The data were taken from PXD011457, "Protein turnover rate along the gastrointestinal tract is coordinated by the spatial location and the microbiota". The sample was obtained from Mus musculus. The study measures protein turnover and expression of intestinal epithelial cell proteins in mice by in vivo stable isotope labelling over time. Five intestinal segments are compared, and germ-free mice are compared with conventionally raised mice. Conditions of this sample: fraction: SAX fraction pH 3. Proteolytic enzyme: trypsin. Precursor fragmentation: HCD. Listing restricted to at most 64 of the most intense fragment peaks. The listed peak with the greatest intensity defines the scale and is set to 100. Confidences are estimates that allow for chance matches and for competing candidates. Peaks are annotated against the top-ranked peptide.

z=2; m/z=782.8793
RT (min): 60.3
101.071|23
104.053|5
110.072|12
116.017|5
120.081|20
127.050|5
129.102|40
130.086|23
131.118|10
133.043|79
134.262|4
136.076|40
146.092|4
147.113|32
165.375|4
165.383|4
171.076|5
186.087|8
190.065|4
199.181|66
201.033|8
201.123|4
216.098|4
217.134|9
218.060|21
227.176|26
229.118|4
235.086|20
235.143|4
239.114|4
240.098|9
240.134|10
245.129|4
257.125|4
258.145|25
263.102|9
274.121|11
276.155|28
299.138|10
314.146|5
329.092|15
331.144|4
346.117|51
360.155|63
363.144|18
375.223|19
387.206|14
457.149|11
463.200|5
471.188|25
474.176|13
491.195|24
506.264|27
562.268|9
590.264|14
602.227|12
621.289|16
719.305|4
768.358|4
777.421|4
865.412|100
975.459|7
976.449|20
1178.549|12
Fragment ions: [(101.071, "Imm-Q"), (104.053, "Imm-M"), (120.081, "Imm-F"), (129.102, "y1-H2O"), (130.086, "y1-NH3"), (133.043, "Imm-C(cam)"), (147.113, "y1"), (186.087, "int(GQ)"), (190.065, "int(C(cam)G-CO)"), (199.181, "a2"), (201.123, "int(VE-CO)"), (217.134, "int(PF-CO)"), (218.060, "int(C(cam)G)"), (227.176, "b2"), (229.118, "int(VE)"), (245.129, "int(PF)"), (257.125, "int(QQ)"), (258.145, "y2-H2O"), (263.102, "int(FD)"), (274.121, "int(LC(cam))"), (276.155, "y2"), (314.146, "int(GQQ)"), (331.144, "int(LC(cam)G)"), (346.117, "int(C(cam)GQ)"), (360.155, "int(PFD)"), (375.223, "y3"), (387.206, "b3"), (474.176, "int(C(cam)GQQ)"), (491.195, "int(PFDM)"), (506.264, "y4"), (590.264, "int(PFDMV)"), (621.289, "y5"), (719.305, "int(PFDMVE)"), (768.358, "y6"), (865.412, "y7"), (975.459, "y8-H2O"), (976.449, "y8-NH3"), (1178.549, "y10")]
Peptide: LLC(cam)GQQPFDMVEK
ID confidence: very strong, 99%
Mods: carbamidomethylation on C3
Mass error: +1.0 ppm
Intensity explained: 77%
Bond coverage: 9 of 12
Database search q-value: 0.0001
Source protein: Carbohydrate sulfotransferase 4 (Chst4, Q9R1I1)
Residues the ladder does not order: G4-Q6